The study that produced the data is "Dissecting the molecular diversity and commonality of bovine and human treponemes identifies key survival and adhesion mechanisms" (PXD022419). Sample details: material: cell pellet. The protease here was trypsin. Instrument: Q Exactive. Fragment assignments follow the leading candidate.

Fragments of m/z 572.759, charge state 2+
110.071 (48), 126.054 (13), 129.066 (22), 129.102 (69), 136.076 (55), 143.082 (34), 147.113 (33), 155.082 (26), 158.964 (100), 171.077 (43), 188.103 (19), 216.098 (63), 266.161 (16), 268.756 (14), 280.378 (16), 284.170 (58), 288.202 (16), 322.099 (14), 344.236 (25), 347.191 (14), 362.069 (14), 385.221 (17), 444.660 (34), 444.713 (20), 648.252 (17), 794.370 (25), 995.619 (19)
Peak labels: 110.071 [immonium H], 129.102 [y1-H2O], 136.076 [immonium Y], 147.113 [y1], 188.103 [a2], 216.098 [b2], 266.161 [y2-H2O], 284.170 [y2], 385.221 [y3]
Call: NTAYM[Oxidation]YTHK (prob. 98%)
Modifications: oxidation on M5
Formula: C50H73N13O16S
Monoisotopic mass: 1143.5019 Da
Explained intensity: 45%
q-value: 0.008
Source protein: Oxidoreductase, short chain dehydrogenase/reductase family protein (FUT82_04375, A0A0B7GW07)
Neutral mass: 1143.503 Da